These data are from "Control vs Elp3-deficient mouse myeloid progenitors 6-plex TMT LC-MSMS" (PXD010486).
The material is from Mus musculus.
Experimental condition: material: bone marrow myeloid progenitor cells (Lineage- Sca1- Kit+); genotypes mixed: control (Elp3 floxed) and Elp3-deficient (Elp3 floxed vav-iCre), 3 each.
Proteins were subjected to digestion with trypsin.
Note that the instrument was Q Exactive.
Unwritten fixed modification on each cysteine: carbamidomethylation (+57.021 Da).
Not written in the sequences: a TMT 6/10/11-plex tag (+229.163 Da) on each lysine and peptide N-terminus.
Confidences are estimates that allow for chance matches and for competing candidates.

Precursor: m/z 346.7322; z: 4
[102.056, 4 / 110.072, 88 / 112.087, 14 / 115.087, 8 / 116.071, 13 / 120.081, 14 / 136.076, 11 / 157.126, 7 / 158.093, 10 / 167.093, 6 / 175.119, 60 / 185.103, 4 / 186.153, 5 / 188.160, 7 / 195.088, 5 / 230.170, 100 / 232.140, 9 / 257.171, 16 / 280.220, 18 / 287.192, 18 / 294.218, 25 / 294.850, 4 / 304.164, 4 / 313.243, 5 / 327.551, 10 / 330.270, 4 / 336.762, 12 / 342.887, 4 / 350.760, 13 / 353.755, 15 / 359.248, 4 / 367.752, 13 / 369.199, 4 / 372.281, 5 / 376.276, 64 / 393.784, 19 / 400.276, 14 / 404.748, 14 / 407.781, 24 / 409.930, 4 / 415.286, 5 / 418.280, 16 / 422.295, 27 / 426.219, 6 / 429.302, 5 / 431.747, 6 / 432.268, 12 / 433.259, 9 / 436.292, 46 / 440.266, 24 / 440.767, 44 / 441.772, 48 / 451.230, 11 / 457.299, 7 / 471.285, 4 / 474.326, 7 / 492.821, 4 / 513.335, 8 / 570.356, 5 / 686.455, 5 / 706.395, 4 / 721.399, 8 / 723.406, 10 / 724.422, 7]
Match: GLGKGHK
Confidence in the match: very strong
Calculated monoisotopic mass: 1382.8967 Da
Mass error: +2.2 ppm
Cleavages seen: 6 of 6
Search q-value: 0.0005
Protein match: Large ribosomal subunit protein eL15 (Rpl15, Q9CZM2)
Location: 173-179
Precursor neutral mass: 1382.900 Da
Residues whose order the peaks leave open: none
Marked peaks: 230.170 -> intact tag | 110.072 -> imm. H | 376.276 -> y1 | 436.292 -> b5^2 | 407.781 -> b4^2 | 287.192 -> b1 | 257.171 -> y2^2 | 400.276 -> b2 | 513.335 -> y2 | 457.299 -> b3 | 372.281 -> a2 | 429.302 -> a3 | 570.356 -> y3 | 359.248 -> y1-NH3 | 492.821 -> y5^2